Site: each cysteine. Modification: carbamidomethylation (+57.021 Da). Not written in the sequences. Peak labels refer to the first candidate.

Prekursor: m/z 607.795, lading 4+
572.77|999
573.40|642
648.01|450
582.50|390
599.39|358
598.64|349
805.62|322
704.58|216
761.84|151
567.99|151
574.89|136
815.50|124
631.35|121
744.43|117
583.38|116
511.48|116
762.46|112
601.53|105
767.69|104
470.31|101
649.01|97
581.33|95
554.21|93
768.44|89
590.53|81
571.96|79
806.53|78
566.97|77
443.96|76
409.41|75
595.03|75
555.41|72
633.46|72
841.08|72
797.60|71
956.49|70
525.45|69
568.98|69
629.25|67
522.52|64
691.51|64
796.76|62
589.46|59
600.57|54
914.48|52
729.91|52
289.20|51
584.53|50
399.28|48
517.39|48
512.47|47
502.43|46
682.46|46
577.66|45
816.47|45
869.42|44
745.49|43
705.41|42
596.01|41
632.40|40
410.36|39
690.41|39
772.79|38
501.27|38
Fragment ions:
648.01,y10 2+
582.50,y9 2+
805.62,y13 2+
704.58,y11 2+
761.84,y12 2+
567.99,b11 2+
511.48,b10 2+
767.69,y20 3+
841.08,y14 2+
690.41,b13 2+
Top candidate: KKDGDFGASDLMNYTRPEVER (near certain, 99%)
Formula: C103H162N30O36S; Calculated mass: 2427.1489 Da; Intensity explained: 26%; Backbone bonds with an ion: 8 of 20; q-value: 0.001; Source protein: 3-isopropylmalate dehydrogenase (leuB, A0ABT5UT81); Residues: 147-167; Organism: Eubacterium limosum

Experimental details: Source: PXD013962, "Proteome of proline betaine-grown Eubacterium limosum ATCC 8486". The biological material was derived from Eubacterium limosum. Sample details: strain: ATCC 8486; material: cells; medium: defined medium with 50 mM proline betaine; treatment: growth substrate proline betaine. Cleaved with trypsin. Measurements were performed with Orbitrap Fusion as the instrument. The fragment scans are low resolution (about ±0.5 m/z).